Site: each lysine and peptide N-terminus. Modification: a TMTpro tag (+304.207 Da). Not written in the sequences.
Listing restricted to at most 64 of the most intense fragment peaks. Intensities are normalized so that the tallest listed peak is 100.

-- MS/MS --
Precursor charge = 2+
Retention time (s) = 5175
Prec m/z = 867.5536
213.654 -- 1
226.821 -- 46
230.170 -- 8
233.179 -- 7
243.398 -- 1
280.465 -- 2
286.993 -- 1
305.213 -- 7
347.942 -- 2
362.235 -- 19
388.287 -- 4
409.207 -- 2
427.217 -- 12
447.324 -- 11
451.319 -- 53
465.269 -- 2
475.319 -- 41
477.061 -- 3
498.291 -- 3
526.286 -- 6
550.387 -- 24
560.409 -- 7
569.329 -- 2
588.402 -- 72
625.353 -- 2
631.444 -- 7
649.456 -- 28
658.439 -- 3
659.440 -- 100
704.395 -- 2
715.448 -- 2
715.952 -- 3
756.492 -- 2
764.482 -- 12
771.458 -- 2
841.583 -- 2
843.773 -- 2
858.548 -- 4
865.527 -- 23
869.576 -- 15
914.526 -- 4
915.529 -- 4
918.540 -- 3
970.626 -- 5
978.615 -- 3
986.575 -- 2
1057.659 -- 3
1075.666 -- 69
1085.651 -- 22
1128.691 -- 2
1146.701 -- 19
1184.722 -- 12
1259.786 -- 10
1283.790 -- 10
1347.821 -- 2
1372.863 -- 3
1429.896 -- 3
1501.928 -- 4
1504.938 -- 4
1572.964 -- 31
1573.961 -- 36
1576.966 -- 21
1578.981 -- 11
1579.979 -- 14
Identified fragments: 659.440 -> b(4), 588.402 -> b(3), 1075.666 -> y(7), 451.319 -> y(1), 475.319 -> b(2), 649.456 -> y(3), 550.387 -> y(2), 865.527 -> y(5), 1085.651 -> b(8), 1146.701 -> y(8), 362.235 -> b(1), 869.576 -> b(6), 764.482 -> y(4), 1184.722 -> b(9), 427.217 -> int. PITD, 447.324 -> a(2), 1283.790 -> b(10), 1259.786 -> y(9), 560.409 -> a(3), 631.444 -> y(3)-H2O, 305.213 -> cleaved tag, 526.286 -> int. PITDV, 970.626 -> b(7), 858.548 -> parent-H2O²⁺, 978.615 -> y(6), 1057.659 -> y(7)-H2O, 1372.863 -> y(10), 756.492 -> b(5), 625.353 -> int. PITDVV, 841.583 -> a(6), 1128.691 -> y(8)-H2O
Peptide candidates:
1. GLLAPITDVVK [99%]
Chemical formula: C68[13C]14H142N14[15N]4O21
Monoisotopic mass: 1733.0948 Da
Precursor mass error: -1.2 ppm
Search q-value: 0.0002
Measured neutral mass: 1733.093 Da
Order not fixed by the main ion series: none

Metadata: The protease used was trypsin. The experiment used Orbitrap Fusion Lumos as its mass spectrometer.